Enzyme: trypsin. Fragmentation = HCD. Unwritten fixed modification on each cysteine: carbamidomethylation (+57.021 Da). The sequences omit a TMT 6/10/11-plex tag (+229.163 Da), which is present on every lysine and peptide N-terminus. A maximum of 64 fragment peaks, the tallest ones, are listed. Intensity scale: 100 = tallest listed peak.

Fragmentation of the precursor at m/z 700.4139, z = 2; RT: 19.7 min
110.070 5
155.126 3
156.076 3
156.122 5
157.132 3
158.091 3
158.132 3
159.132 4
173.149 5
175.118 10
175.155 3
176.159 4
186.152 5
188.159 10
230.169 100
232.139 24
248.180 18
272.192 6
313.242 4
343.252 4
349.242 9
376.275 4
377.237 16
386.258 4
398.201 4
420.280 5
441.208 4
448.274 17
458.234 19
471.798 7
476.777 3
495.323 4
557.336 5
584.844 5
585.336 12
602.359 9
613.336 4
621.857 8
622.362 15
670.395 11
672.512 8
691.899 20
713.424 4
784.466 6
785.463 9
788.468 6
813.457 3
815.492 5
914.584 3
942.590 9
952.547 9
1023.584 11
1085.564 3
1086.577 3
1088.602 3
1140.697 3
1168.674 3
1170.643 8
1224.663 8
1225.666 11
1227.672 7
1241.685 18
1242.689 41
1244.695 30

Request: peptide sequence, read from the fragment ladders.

The precursor m/z of 700.4139 at charge 2+ translates to a neutral mass of 1398.813 Da.

For the y series, read from the C-terminus and start from water plus a proton (19.018):
y1 175.118: +156.100 = R
y2 232.139: +57.021 = G
y4 458.234: +226.095 = a gap (could be E + P, in either order)
y5 815.492: +357.258 = K(+229.16)
y6 952.547: +137.055 = H
y7 1023.584: +71.037 = A
Between the last y ion and the whole peptide (MH+): 376.24 = F with the terminal +229.16

b series, N-terminal end first, starting from the mass of a proton (1.007):
b1 377.237: +376.230 = F with the terminal +229.16
b2 448.274: +71.037 = A
b3 585.336: +137.062 = H
b4 942.590: +357.254 = K(+229.16)
b6 1168.674: +226.084 = a gap (could be E + P, in either order)
Spacing between the final b ion and MH+ minus water: 213.14 = a gap (could be G + R, in either order)

Combined: FAHK<gap 226.084>GR. These steps give only the mass of each gap.

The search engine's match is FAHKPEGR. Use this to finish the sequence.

226.084 = PE (calculated 226.095)
Whole peptide: calculated 1398.814 Da, measured 1398.813.

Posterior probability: 0.99
Interpreted peaks: 175.118 = y1+, 232.139 = y2+, 458.234 = y4+, 815.492 = y5+, 952.547 = y6+, 476.777 = y6++, 1023.584 = y7+, 377.237 = b1+, 448.274 = b2+, 585.336 = b3+, 942.590 = b4+, 471.798 = b4++, 1168.674 = b6+, 584.844 = b6++, 158.091 = y1-NH3+, 441.208 = y4-NH3+, 349.242 = a1+, 420.280 = a2+, 557.336 = a3+, 691.899 = prec-NH3++, 110.070 = immonium H, 230.169 = whole tag